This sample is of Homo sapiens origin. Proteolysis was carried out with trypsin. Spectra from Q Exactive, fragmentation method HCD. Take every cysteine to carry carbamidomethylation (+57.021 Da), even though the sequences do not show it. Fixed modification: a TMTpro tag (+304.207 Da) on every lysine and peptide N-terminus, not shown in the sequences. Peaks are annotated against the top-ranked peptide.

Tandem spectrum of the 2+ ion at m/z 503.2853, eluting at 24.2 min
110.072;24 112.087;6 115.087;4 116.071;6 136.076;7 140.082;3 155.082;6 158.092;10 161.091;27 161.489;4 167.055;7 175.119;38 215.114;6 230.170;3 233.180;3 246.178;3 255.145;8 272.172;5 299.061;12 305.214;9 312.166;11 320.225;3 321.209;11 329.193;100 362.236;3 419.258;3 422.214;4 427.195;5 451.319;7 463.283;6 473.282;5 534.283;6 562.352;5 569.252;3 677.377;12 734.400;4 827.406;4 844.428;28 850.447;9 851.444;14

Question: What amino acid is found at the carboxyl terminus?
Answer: Arginine (R)

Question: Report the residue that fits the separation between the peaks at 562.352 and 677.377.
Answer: The separation is 115.025, consistent with aspartate (D) at residue mass 115.027.

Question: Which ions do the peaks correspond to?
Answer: R-NH3 immonium = 112.087; internal-GP = 155.082; y1-NH3 = 158.092; y1 = 175.119; y2-NH3 = 255.145; y2 = 272.172; intact tag = 305.214; y3-NH3 = 312.166; y3 = 329.193; b1 = 362.236; y4-NH3 = 427.195; b2 = 463.283; b3 = 562.352; b4 = 677.377; b5 = 734.400

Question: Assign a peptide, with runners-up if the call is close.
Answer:
  GTVDGPR [98%]

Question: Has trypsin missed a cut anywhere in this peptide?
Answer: None present.

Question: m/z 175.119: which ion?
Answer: m/z 175.119 represents y1, namely the last residue (R), charge 1+.

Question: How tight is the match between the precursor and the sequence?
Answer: Error -1.5 ppm vs. calculated m/z 503.2861.

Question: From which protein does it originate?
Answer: Double-stranded RNA-specific adenosine deaminase (ADAR, P55265), residues 1144 to 1150.